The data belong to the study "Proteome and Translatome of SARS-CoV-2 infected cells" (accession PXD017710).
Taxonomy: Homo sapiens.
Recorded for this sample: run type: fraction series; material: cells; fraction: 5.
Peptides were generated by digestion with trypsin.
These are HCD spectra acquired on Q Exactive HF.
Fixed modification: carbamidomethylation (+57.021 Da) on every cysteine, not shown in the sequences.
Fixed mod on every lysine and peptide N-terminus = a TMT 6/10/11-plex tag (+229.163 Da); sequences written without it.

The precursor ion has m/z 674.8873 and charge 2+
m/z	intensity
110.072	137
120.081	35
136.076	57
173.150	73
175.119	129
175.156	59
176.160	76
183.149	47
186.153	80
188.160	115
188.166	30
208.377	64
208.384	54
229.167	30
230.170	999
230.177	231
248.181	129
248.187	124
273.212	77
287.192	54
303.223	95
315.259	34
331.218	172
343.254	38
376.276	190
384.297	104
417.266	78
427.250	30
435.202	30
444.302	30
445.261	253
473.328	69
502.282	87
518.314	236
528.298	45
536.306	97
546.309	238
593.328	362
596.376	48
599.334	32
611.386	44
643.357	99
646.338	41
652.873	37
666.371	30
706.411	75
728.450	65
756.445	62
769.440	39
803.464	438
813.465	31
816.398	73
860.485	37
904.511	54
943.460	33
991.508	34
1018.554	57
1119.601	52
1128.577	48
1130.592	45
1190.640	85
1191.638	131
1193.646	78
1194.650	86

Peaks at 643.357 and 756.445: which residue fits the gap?
The two peaks differ by 113.088; this matches leucine or isoleucine (L/I), residue mass 113.084.

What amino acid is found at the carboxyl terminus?
That is lysine (K).

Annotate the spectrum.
[(376.28, "y1 +K"), (536.31, "y2 +C"), (593.33, "y3 +G"), (706.41, "y4 +I"), (803.46, "y5 +P"), (904.51, "y6 +T"), (1018.55, "y7 +N"), (331.22, "b1 +T"), (445.26, "b2 +N"), (546.31, "b3 +T"), (643.36, "b4 +P"), (756.45, "b5 +I"), (813.47, "b6 +G"), (427.25, "b2-H2O"), (528.30, "b3-H2O"), (303.22, "a1"), (417.27, "a2"), (518.31, "a3"), (728.45, "a5"), (666.37, "parent-NH3++"), (230.17, "tag ion")]

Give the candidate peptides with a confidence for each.
TNTPIGCK
Confidence: almost certain, 99%